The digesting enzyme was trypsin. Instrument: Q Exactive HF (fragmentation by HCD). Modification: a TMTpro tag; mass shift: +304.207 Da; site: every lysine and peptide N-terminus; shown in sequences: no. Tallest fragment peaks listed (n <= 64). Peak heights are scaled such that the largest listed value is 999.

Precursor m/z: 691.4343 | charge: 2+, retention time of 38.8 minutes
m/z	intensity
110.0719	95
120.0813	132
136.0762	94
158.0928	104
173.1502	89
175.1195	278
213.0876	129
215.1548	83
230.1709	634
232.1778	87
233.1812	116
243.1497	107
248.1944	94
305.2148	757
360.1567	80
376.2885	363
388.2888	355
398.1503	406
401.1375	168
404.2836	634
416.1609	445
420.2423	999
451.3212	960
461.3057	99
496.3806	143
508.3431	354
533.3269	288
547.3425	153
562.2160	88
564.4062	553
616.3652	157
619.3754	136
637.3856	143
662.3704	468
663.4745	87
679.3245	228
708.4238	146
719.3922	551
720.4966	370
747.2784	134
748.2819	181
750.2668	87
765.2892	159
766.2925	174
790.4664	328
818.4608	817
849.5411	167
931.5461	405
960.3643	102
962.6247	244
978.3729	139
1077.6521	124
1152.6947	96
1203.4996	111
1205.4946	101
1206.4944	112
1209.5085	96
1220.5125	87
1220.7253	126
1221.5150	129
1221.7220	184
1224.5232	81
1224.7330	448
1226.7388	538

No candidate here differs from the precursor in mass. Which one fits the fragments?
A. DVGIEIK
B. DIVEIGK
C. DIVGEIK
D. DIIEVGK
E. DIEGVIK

E, i.e. DIEGVIK.

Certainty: 99%
Fragment ions:
* 420.2423 = b1
* 451.3212 = y1
* 818.4608 = b5
* 305.2148 = tag ion
* 564.4062 = y2
* 719.3922 = b4
* 662.3704 = b3
* 931.5461 = b6
* 720.4966 = y4
* 790.4664 = a5
* 533.3269 = b2
* 962.6247 = y6
* 849.5411 = y5
* 663.4745 = y3